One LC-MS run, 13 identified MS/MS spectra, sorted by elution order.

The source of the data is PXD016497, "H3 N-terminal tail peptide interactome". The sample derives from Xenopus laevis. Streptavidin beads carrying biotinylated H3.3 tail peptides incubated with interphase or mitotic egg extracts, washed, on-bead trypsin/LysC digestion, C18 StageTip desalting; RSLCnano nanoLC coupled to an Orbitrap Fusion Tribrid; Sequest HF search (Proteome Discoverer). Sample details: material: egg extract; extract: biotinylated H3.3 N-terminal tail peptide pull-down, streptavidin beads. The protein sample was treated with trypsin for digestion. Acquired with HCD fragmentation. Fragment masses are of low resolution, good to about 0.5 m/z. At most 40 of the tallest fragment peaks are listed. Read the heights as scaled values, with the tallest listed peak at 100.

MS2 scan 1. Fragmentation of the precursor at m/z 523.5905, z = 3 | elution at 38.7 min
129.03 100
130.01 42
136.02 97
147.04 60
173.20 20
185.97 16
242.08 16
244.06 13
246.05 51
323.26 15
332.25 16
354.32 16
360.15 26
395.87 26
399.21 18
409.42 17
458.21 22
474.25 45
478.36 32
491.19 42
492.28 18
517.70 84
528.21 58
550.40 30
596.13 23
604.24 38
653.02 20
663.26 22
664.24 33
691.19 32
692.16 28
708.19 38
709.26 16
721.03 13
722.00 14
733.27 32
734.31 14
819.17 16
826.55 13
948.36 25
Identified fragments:
m/z 147.04: y1
m/z 246.05: y2
m/z 360.15: y3
m/z 491.19: y4
m/z 604.24: y5
m/z 733.27: y6
m/z 721.03: y11(2+)
m/z 708.19: b5
m/z 129.03: y1-18
m/z 242.08: b2-18
m/z 691.19: b5-17
m/z 474.25: b7-18(2+)
m/z 596.13: b9-18(2+)
m/z 517.70: prec-18(3+)
m/z 136.02: imm Y
m/z 492.28: y4 M+1
m/z 709.26: b5 M+1
m/z 734.31: y6 M+1
Best candidate: QMREYQELMNVK
How sure: 99%
PTMs: none | Calculated mass: 1567.7487 Da

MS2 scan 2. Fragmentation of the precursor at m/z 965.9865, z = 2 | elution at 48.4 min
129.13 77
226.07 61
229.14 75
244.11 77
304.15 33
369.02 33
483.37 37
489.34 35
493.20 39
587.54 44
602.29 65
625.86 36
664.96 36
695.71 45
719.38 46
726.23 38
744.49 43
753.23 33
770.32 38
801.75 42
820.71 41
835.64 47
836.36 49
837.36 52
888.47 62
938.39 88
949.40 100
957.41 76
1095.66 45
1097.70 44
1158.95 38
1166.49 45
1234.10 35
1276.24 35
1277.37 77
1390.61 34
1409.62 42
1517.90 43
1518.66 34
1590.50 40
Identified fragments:
m/z 304.15: y2
m/z 489.34: y4
m/z 602.29: y5
m/z 695.71: y12(2+)
m/z 1517.90: y13
m/z 770.32: b7
m/z 957.41: prec-18(2+)
Best candidate: KATLQIDQMNADLNAER
How sure: 90%
PTMs: none | Calculated mass: 1929.9578 Da | From protein: Myosin-9 (myh9.S, A0A1L8GGP5)

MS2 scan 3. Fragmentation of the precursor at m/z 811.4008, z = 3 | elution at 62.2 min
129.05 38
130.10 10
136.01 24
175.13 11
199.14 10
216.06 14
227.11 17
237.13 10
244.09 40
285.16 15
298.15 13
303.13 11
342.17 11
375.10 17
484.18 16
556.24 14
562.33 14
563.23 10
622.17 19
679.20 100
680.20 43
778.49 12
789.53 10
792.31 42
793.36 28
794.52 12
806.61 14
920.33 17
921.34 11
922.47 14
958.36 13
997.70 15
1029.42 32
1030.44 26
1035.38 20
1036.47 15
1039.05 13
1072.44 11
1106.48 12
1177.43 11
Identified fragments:
m/z 175.13: y1
m/z 303.13: y2
m/z 622.17: y5
m/z 679.20: y6
m/z 792.31: y7
m/z 920.33: y8
m/z 1035.38: y9
m/z 1106.48: y10
m/z 1177.43: y11
m/z 244.09: b2
m/z 375.10: b3
m/z 958.36: b9
m/z 216.06: a2
m/z 1029.42: b10 or y20(2+)
m/z 136.01: imm Y
m/z 680.20: y6 M+1
m/z 921.34: y8 M+1
m/z 1036.47: y9 M+1
Best candidate: NEMVGEKGLAPEAADQIGGYVQR
How sure: 99%
PTMs: none | Calculated mass: 2431.1802 Da

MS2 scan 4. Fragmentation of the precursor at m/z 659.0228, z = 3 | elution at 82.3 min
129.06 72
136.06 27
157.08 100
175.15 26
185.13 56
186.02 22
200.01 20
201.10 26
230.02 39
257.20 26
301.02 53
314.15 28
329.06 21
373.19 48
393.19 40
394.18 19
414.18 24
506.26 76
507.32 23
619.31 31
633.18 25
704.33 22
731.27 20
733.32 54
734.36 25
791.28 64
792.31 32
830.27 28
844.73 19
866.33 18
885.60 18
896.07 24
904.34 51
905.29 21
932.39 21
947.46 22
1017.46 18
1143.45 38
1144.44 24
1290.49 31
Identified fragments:
m/z 175.15: y1
m/z 393.19: y3
m/z 506.26: y4
m/z 619.31: y5
m/z 733.32: y6
m/z 947.46: y8
m/z 1290.49: y11
m/z 896.07: y16(2+)
m/z 185.13: b2
m/z 314.15: b3
m/z 1143.45: b11
m/z 157.08: a2 or y1-18
m/z 507.32: y4 M+1
m/z 734.36: y6 M+1
m/z 1144.44: b11 M+1
Best candidate: AIEVGSKDIDDVNIIAFR
How sure: 99%
PTMs: none | Calculated mass: 1974.0422 Da

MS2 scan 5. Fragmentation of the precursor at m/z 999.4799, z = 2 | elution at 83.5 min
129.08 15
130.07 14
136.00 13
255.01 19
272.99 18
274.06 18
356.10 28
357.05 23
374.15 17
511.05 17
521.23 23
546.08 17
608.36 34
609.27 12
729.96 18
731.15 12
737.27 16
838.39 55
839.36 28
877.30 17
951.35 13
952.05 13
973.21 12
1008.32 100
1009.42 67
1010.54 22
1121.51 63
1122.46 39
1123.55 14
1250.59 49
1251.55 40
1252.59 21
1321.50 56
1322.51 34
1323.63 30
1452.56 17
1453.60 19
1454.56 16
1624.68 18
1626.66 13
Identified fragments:
m/z 521.23: y4
m/z 608.36: y5
m/z 737.27: y6
m/z 838.39: y7
m/z 951.35: y8
m/z 1008.32: y9
m/z 1121.51: y10
m/z 1250.59: y11
m/z 1321.50: y12
m/z 1452.56: y13
m/z 1624.68: y15
m/z 272.99: b3
m/z 546.08: b6
m/z 877.30: b9
m/z 129.08: y1-18
m/z 255.01: b3-18
m/z 973.21: b10-17
m/z 356.10: b4-18 or y3-18
m/z 374.15: y3 or b4
m/z 609.27: y5 M+1
m/z 839.36: y7 M+1
m/z 1009.42: y9 M+1
m/z 1122.46: y10 M+1
m/z 1251.55: y11 M+1
m/z 1322.51: y12 M+1
m/z 1453.60: y13 M+1
Best candidate: NGTTGDMAELGITESFQVK
How sure: 99%
PTMs: none | Calculated mass: 1996.9412 Da | From protein: T-complex protein 1 subunit beta (cct2.S, Q8AVB7)

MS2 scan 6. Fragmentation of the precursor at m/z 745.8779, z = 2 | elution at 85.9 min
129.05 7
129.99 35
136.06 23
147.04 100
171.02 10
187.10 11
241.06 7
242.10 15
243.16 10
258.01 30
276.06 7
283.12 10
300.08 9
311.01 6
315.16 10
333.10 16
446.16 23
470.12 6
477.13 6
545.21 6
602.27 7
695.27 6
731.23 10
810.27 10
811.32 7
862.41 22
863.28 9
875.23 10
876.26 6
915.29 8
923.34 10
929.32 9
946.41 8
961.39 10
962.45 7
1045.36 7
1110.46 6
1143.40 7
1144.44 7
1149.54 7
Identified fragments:
m/z 147.04: y1
m/z 276.06: y2
m/z 333.10: y3
m/z 446.16: y4
m/z 545.21: y5
m/z 242.10: b2
m/z 470.12: b4
m/z 875.23: b7
m/z 946.41: b8
m/z 1045.36: b9
m/z 129.05: y1-18
m/z 258.01: y2-18
m/z 315.16: y3-18
m/z 695.27: b6-17
m/z 929.32: b8-17
m/z 129.99: y1-17 or y2-17(2+)
m/z 136.06: imm Y
m/z 876.26: b7 M+1
Best candidate: LQLDNQYAVLGEQ
How sure: 99%
PTMs: none | Calculated mass: 1489.7413 Da

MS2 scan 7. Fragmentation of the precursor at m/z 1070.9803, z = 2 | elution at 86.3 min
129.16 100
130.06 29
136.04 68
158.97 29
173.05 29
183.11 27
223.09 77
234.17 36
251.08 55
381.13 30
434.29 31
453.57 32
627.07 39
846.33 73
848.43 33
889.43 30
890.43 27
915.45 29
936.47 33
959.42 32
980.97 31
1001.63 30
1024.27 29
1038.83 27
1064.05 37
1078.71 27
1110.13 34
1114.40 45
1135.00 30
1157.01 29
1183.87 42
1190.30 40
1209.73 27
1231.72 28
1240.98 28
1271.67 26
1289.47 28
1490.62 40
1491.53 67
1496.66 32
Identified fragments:
m/z 234.17: y2
m/z 381.13: y3
m/z 846.33: y7
m/z 959.42: y8
m/z 1490.62: y13
m/z 251.08: b2
m/z 223.09: a2
m/z 136.04: imm Y
Best candidate: SYEDGVSDTDLISQYSFSK
How sure: 90%
PTMs: none | Calculated mass: 2139.9484 Da | From protein: Exonuclease 1 (exo1, Q9W6K2)

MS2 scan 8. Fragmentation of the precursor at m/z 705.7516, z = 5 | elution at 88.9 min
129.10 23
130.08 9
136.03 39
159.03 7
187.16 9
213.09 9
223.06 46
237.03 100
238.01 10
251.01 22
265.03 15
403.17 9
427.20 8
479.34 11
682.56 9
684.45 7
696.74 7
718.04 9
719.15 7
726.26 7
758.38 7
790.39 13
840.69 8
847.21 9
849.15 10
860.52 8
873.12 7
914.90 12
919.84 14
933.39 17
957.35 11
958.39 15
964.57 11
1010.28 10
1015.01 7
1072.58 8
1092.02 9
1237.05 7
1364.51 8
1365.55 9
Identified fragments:
m/z 684.45: y6
m/z 847.21: y7
m/z 1364.51: y11
m/z 726.26: y12(2+)
m/z 790.39: y13(2+)
m/z 914.90: y15(2+)
m/z 265.03: b2
m/z 129.10: y1-18
m/z 958.39: y8-18
m/z 237.03: a2
m/z 136.03: imm Y
m/z 159.03: imm W
Best candidate: TYSYLTPDLWKETVFTKSPYQEYTDHLAK
How sure: 90%
PTMs: none | Calculated mass: 3523.7188 Da | From protein: Small ribosomal subunit protein uS5 (rps2.S, A0A1L8EQX4)

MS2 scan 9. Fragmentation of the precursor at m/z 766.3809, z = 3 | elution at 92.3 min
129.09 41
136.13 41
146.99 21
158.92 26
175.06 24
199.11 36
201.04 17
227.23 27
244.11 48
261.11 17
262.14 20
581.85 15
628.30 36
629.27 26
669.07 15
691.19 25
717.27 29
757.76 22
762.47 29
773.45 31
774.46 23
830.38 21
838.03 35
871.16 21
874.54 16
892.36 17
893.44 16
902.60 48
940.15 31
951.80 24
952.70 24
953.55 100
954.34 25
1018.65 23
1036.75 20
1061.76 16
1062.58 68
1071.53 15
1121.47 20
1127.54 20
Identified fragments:
m/z 628.30: y6
m/z 1127.54: y11
m/z 773.45: y14(2+)
m/z 838.03: y15(2+)
m/z 902.60: y16(2+)
m/z 1018.65: y18(2+)
m/z 262.14: b3
m/z 1071.53: b9
m/z 244.11: b3-18
m/z 146.99: a2
m/z 175.06: y1 or b2
m/z 1061.76: y19(2+) or b20(2+)
m/z 136.13: imm Y
Best candidate: SSSMTEEYRVPDGMVGLIIGR
How sure: 99%
PTMs: none | Calculated mass: 2296.1192 Da

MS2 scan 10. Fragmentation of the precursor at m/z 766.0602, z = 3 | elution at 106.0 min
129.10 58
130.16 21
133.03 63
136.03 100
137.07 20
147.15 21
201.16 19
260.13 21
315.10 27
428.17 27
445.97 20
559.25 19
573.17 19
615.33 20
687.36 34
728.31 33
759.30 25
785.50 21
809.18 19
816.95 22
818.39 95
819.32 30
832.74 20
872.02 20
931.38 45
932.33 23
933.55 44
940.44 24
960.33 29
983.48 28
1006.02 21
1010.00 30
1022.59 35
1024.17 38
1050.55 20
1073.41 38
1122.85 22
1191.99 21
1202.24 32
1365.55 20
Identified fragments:
m/z 147.15: y1
m/z 260.13: y2
m/z 687.36: y6
m/z 818.39: y7
m/z 931.38: y8
m/z 615.33: b5
m/z 728.31: b6
m/z 1073.41: b9
m/z 1365.55: b11
m/z 129.10: y1-18
m/z 940.44: b8-18
m/z 1010.00: b17-18(2+)
m/z 136.03: imm Y
m/z 819.32: y7 M+1
m/z 932.33: y8 M+1
Best candidate: IDEKEITEDEYLMNSLILK
How sure: 99%
PTMs: none | Calculated mass: 2295.1556 Da | From protein: GB1/RHD3-type G domain-containing protein (Q6DCG7)

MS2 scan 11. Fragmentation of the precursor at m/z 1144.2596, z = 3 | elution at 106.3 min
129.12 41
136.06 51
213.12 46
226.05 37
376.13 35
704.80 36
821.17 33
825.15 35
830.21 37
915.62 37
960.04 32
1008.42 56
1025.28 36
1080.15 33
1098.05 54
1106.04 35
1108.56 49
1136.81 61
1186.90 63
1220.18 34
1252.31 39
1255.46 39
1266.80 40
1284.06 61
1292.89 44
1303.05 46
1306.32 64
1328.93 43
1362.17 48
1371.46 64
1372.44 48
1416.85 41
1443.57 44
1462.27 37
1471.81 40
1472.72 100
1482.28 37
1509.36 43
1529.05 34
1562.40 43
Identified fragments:
m/z 1008.42: y8
m/z 1328.93: y25(2+)
m/z 1471.81: y29(2+)
m/z 213.12: b2
m/z 376.13: b3
m/z 830.21: b17(2+)
m/z 1106.04: y20(2+) or b23(2+)
m/z 1443.57: y28(2+) or b29(2+)
m/z 136.06: imm Y
Best candidate: VLYLGAASGTTVSHVSDIVGPEGLVYAVEFSHR
How sure: 90%
PTMs: none | Calculated mass: 3429.7569 Da

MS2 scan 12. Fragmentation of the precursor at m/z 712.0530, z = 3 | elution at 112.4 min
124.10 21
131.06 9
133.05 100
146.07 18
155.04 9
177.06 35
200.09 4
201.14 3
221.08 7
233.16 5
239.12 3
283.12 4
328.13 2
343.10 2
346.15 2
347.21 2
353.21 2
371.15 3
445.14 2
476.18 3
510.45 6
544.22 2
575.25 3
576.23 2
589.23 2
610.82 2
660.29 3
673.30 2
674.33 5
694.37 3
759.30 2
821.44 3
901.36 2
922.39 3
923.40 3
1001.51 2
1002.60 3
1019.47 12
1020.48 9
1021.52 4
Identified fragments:
m/z 347.21: y3
m/z 476.18: y4
m/z 575.25: y5
m/z 674.33: y6
m/z 821.44: y7
m/z 922.39: y8
m/z 1019.47: y9
m/z 510.45: y9(2+)
m/z 131.06: b2(2+)
m/z 589.23: b5
m/z 660.29: b6
m/z 759.30: b7
m/z 1001.51: y9-18
m/z 233.16: a2
m/z 1020.48: y9 M+1
Best candidate: FLEQAAVENLPTFVVELSK
How sure: 90%
PTMs: none | Calculated mass: 2133.1358 Da

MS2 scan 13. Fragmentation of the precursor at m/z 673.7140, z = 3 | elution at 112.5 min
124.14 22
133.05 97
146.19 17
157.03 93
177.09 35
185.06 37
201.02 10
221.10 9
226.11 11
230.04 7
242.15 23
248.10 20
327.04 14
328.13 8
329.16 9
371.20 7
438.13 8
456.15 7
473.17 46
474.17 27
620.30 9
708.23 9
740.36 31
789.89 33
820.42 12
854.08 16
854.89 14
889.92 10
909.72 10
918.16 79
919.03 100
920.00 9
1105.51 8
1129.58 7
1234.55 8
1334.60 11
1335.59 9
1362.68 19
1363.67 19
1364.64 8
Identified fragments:
m/z 248.10: y2
m/z 473.17: y4
m/z 620.30: y5
m/z 820.42: y7
m/z 740.36: y12(2+)
m/z 789.89: y13(2+)
m/z 854.08: y14(2+)
m/z 889.92: y15(2+)
m/z 918.16: y16(2+)
m/z 185.06: b2
m/z 242.15: b3
m/z 230.04: y2-18
m/z 157.03: a2
Best candidate: ALGAEVLERLFLSFPQTK
How sure: 99%
PTMs: none | Calculated mass: 2018.1201 Da